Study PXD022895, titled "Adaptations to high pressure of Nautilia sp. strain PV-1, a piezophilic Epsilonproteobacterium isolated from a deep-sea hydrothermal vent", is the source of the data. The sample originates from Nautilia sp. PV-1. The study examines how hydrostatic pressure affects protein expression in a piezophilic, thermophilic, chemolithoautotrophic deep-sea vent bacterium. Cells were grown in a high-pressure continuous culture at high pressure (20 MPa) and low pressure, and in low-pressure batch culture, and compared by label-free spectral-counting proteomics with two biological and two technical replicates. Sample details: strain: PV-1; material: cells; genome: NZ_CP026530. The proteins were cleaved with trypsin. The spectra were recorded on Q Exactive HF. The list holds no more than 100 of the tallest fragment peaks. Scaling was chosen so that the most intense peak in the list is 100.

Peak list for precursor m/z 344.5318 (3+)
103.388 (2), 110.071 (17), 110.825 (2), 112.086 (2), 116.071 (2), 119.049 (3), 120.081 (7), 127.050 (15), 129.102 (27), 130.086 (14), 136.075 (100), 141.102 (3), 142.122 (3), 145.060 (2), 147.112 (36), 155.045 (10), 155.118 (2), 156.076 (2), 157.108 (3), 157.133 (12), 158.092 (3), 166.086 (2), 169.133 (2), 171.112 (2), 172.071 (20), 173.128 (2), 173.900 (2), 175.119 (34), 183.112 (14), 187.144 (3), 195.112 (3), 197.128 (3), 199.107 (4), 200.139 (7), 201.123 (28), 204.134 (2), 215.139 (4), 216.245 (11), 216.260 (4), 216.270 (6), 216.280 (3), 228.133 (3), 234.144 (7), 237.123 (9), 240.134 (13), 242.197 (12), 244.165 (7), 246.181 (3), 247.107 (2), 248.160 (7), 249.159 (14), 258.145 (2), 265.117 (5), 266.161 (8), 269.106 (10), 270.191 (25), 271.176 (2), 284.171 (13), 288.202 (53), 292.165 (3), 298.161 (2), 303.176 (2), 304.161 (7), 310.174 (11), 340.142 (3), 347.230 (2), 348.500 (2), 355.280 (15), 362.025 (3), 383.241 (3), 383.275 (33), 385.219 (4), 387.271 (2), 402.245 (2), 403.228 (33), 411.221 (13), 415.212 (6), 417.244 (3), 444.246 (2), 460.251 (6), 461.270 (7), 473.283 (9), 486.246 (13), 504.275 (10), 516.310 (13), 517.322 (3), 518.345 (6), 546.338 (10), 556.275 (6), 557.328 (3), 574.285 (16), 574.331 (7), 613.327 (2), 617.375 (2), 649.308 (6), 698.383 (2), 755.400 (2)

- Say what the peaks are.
  147.11 y1 +K, 284.17 y2 +H, 415.21 y3 +M, 486.25 y4 +A, 649.31 y5 +Y, 270.19 b2 +RI, 383.28 b3 +L, 546.34 b4 +Y, 617.38 b5 +A, 129.10 y1-H2O, 130.09 y1-NH3, 266.16 y2-H2O, 242.20 a2, 355.28 a3, 518.35 a4, 340.14 AMH internal, 110.07 imm(H), 112.09 imm(R-NH3), 136.08 imm(Y)

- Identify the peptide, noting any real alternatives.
  #1 RILYAMHK: 0.99

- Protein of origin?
  DNA gyrase subunit A (gyrA, B9L8W8, Nautilia profundicola), residues 42 to 49.

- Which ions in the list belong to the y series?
  y1, y2, y3, y4 and y5.

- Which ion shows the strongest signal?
  The ion imm(Y) gives the peak at m/z 136.075; it corresponds to the immonium ion of tyrosine.

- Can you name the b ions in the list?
  b2, b3, b4 and b5.